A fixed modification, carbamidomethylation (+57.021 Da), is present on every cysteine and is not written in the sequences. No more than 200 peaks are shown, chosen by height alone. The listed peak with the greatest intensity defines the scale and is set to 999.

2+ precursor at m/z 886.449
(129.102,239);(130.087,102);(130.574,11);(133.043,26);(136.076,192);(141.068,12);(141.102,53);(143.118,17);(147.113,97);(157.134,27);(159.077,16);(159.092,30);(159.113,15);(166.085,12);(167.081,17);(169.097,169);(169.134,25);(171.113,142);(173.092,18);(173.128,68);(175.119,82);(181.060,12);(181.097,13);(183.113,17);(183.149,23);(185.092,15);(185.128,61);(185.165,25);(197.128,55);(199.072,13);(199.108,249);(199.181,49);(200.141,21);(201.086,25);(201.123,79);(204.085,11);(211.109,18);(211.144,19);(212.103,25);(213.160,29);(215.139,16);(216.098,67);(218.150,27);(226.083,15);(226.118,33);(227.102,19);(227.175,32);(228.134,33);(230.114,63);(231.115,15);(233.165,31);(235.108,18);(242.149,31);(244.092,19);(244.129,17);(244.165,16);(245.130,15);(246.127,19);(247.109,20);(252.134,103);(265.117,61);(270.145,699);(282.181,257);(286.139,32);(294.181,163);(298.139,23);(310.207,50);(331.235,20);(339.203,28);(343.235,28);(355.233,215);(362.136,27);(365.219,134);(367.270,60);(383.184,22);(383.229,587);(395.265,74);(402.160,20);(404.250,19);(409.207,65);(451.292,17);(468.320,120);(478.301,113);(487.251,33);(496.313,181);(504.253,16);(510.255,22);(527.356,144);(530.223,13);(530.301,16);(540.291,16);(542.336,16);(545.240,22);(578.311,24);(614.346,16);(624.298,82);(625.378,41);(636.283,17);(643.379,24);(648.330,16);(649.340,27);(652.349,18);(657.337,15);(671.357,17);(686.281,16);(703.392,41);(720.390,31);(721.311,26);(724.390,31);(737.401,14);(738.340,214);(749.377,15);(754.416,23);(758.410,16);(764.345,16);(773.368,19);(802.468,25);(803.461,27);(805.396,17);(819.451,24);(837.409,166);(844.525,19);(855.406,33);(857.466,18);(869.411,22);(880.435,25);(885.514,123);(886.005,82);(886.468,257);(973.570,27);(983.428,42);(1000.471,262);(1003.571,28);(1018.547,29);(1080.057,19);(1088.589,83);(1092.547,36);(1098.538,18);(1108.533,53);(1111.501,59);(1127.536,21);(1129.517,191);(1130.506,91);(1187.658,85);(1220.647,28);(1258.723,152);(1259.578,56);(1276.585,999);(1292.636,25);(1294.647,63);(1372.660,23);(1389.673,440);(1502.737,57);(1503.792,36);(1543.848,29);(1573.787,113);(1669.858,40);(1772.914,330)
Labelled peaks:
147.113: y_1
294.181: y_2
409.207: y_3
510.255: y_4
624.298: y_5
738.340: y_6
837.409: y_7
1000.471: y_8
1129.517: y_9
1276.585: y_10
1389.673: y_11
1502.737: y_12
1573.787: y_13
199.108: b_2
270.145: b_3
383.229: b_4
496.313: b_5
643.379: b_6
129.102: y_1-H2O
130.087: y_1-NH3
721.311: y_6-NH3
1111.501: y_9-H2O
181.097: b_2-H2O
252.134: b_3-H2O
365.219: b_4-H2O
478.301: b_5-H2O
754.416: b_7-H2O
171.113: a_2
242.149: a_3
355.233: a_4
468.320: a_5
141.102: int PA-CO
157.134: int AL-CO
169.097: int PA
185.128: int AL
199.181: int LI-CO
216.098: int NT
227.175: int LI
282.181: int PAL
395.265: int PALI
542.336: int PALIF
136.076: imm Y
Putative IDs:
1) TPALIFEYVNNTDFK [0.99]
Share of listed intensity explained: 63%; Source protein: non-specific serine/threonine protein kinase (NEMVEDRAFT_v1g166091, A7S3V6); Measured neutral mass: 1770.883 Da

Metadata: Taxon: Nematostella vectensis. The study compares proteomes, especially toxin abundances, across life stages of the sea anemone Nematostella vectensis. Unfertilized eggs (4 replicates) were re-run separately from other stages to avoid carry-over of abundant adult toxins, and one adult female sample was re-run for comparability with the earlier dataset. For digestion, trypsin was used. Data were collected on Q Exactive. Charge deconvolution was applied to those fragments whose charge was readable.